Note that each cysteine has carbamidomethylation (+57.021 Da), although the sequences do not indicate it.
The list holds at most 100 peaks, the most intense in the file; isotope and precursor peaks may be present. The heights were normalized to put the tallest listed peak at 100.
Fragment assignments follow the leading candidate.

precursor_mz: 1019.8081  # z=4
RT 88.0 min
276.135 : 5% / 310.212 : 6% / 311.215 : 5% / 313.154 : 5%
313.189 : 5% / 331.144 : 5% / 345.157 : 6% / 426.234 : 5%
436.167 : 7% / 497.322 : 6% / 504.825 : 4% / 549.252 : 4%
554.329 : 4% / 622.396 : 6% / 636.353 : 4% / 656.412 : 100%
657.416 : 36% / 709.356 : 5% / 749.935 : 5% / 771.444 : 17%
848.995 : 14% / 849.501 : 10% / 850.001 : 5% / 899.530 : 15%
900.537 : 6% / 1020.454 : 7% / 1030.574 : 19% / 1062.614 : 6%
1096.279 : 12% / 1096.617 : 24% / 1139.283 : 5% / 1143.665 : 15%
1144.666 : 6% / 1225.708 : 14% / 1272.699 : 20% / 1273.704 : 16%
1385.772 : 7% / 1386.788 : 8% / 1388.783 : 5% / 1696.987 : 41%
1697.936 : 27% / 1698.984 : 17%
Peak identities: 656.41 y6, 771.44 y7, 899.53 y8, 1030.57 y9, 1143.67 y10, 1272.70 y11, 1385.77 y12, 749.94 y13(2+), 1696.99 y15, 849.00 y15(2+), 276.14 b3, 436.17 b4, 549.25 b5, 310.21 int(PLV), 313.15 int(PSQ), 313.19 int(IQA), 331.14 int(GCI), 426.23 int(PSQL), 554.33 int(PSQLK), 622.40 int(PLVIQA), 657.42 y6+i, 849.50 y15(2+)+i, 850.00 y15(2+)+2i, 900.54 y8+i, 1144.67 y10+i, 1273.70 y11+i
Peptide call: AFGCILEGPEPSQLKPLVIQAMPTLIELMKDPSVVVR
Match confidence: fairly confident
Mods: only the fixed ones | Mass error: +2.7 ppm | Intensity explained: 71% | Bonds covered: 12 of 36 | From protein: Importin subunit beta-1 (KPNB1, Q14974) | Organism: Homo sapiens | Neutral mass: 4075.203 Da | Residues the ladder does not order: A1-G3, L6-M22, P23-T24, P32-R37

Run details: In terms of species, the sample is from Homo sapiens. Experimental condition: material: cultured colon cancer cells; method: Q Exactive LC-MS/MS. Spectra were acquired by HCD fragmentation.